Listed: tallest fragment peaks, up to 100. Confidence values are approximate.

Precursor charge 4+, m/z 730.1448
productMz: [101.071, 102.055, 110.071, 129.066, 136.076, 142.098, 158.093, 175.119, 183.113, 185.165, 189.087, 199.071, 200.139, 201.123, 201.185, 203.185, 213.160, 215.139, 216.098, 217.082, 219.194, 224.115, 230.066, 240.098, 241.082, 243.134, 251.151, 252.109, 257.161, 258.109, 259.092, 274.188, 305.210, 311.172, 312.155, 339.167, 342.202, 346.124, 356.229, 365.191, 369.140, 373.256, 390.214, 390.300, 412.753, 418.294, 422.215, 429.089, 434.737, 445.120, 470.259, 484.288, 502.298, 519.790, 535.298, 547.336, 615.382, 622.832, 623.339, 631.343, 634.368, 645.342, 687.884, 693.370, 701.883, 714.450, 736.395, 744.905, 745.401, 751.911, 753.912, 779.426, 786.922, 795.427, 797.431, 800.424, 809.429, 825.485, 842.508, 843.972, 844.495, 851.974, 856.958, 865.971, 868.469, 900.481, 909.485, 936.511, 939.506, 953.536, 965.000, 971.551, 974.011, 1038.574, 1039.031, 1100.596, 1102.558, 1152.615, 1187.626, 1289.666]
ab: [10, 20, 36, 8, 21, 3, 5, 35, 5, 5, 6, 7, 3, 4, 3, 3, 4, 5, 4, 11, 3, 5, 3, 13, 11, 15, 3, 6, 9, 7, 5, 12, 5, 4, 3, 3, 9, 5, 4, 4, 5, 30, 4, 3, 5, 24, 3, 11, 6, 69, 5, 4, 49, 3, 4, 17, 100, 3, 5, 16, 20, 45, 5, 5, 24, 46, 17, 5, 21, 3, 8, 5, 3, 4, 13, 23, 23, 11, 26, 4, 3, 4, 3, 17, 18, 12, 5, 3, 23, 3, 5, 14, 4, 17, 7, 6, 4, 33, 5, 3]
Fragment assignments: y5 = 615.382, y4 = 502.298, y6 = 714.450, b9++ = 645.342, imm(H) = 110.071, y1 = 175.119, b8 = 1152.615, y3 = 373.256, y7 = 842.508, b1 = 418.294, b10++ = 701.883, b12-H2O++ = 800.424, b6 = 939.506, b12++ = 809.429, imm(Y) = 136.076, b11++ = 745.401, b3 = 634.368, imm(E) = 102.055, b5 = 868.469, b7 = 1038.574, b13++ = 865.971, b11-H2O++ = 736.395, b2 = 547.336, LE internal = 243.134, y8 = 971.551, b4 = 797.431, EQ-H2O internal = 240.098, y2 = 274.188, b14-H2O++ = 900.481, y7-NH3 = 825.485, ES internal = 217.082, EE-H2O internal = 241.082, imm(Q) = 101.071, VLE internal = 342.202, y2-NH3 = 257.161, ES-H2O internal = 199.071, EQ internal = 258.109, y9 = 1100.596, ES-CO internal = 189.087, NH internal = 252.109, b15-H2O++ = 965.000, EQVL internal = 470.259, b10-NH3++ = 693.370, IS-H2O internal = 183.113, y7-H2O++ = 412.753, NH-CO internal = 224.115, b4-H2O = 779.426, b14++ = 909.485, y10 = 1187.626, SEE internal = 346.124, LE-CO internal = 215.139, intact tag = 305.210, y1-NH3 = 158.093, VL-CO internal = 185.165, EE internal = 259.092, b15++ = 974.011, SQ internal = 216.098, IS internal = 201.123, b17++ = 1102.558, NHI internal = 365.191, VL internal = 213.160, y3-NH3 = 356.229, y4-H2O = 484.288, y8-H2O = 953.536, HI internal = 251.151, b9 = 1289.666, b13-H2O++ = 856.958, AVNH internal = 422.215, a1 = 390.300
Top hit: [+304.2054]-IESYAAVNHISQLSEEQVLEVVR
Confidence in the match: confident, 99%
Close rivals: n/a
Mods: an iTRAQ 8-plex tag on the N-terminus | Theoretical neutral mass: 2916.5500 Da | Precursor error: +0.0 ppm | Cleavages seen: 22 of 22 | Neutral mass: 2916.550 Da | Order taken from the database: none

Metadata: Sample species: Rattus rattus. Experimental condition: material: INS-1E insulinoma cells; strain: INS-1E. The peptides come from proteins digested with trypsin. Acquired on LTQ Orbitrap Velos with HCD.